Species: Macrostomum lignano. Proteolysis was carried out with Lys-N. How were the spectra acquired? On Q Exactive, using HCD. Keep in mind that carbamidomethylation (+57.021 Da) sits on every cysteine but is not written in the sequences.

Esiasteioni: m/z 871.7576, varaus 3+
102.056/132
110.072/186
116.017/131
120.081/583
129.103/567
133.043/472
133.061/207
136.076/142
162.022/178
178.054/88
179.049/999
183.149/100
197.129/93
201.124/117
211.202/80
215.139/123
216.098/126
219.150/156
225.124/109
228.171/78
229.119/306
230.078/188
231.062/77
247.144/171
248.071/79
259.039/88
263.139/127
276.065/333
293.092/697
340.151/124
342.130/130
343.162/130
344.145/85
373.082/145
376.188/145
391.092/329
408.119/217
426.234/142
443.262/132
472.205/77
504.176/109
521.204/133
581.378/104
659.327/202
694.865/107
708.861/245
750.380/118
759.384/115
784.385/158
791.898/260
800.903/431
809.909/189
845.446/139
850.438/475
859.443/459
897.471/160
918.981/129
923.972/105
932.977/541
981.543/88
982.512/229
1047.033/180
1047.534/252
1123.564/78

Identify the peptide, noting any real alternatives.
KVSQPEDLPEHGVTTVFVELDNC
Reliability: very strong
Other contenders: nothing close

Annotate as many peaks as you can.
y1 = 179.049 | y2 = 293.092 | imm. F = 120.081 | b17 2+ = 932.977 | b16-H2O 2+ = 850.438 | imm. C(cam) = 133.043 | b16 2+ = 859.443 | b15-H2O 2+ = 800.903 | y2-NH3 = 276.065 | y3-NH3 = 391.092 | internal DL = 229.119 | b19 2+ iso1 = 1047.534 | b13 2+ = 708.861 | b18 2+ = 982.512 | y3 = 408.119 | b12 2+ = 659.327 | b15 2+ = 809.909 | internal DN = 230.078 | imm. H = 110.072 | b19 2+ = 1047.033 | internal VF = 247.144 | b8 = 897.471 | b7 = 784.385 | internal VF-CO = 219.150 | internal FVE = 376.188 | b4-NH3 = 426.234 | y4 = 521.204 | b4 = 443.262 | imm. E = 102.056 | internal PED = 342.130 | internal LDN = 343.162 | internal SQ = 216.098 | b14-H2O 2+ = 750.380 | internal VT = 201.124 | b14 2+ = 759.384 | y4-NH3 = 504.176 | b17-H2O 2+ = 923.972 | b2 = 228.171 | b10 = 1123.564 | internal ELDN = 472.205

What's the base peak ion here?
The ion y1 gives the peak at m/z 179.049; it corresponds to the last residue (C), charge 1+.

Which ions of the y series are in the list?
y1, y2, y3 and y4.

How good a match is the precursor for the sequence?
The calculated m/z comes out at 871.7549, for an error of +3.1 ppm.